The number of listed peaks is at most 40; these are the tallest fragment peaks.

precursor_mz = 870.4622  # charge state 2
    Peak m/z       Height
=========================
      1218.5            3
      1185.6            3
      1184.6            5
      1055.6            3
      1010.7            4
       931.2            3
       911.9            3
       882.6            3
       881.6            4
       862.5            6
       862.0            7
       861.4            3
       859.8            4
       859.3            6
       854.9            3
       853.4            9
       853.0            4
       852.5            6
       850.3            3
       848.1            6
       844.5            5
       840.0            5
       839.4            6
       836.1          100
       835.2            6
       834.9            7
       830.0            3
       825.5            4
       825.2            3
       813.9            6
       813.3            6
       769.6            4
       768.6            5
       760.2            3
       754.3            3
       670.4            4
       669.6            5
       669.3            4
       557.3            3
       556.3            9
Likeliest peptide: DVEEEKEIVLPNGIR
ID confidence: 0.90
Other possibilities: none
Mods: none
Elemental formula: C75H126N20O27
Error: -0.2 ppm
Protein: Peptidyl-prolyl cis-trans isomerase FKBP17-2, chloroplastic (FKBP17-2, Q9LDY5)
Protein positions: 112-126
Protein's organism: Arabidopsis thaliana
Precursor neutral mass: 1738.910 Da
Fragment annotation: {"556.3": "y5", "669.6": "y6", "768.6": "y7", "881.6": "y8", "1010.7": "y9", "1184.6": "b10", "557.3": "y5 iso1", "1185.6": "b10 iso1"}

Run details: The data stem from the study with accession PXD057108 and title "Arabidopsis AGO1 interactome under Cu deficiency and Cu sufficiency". Sample source (organism): Arabidopsis thaliana. Sample details: strain: Col-0; material: seedlings; time: 12 days growth; extract: Strep-Tactin affinity purification of TST-AGO1 complexes. Cleaved with trypsin. Setup: Orbitrap Fusion, CID. The fragment scans are low resolution (about ±0.5 m/z).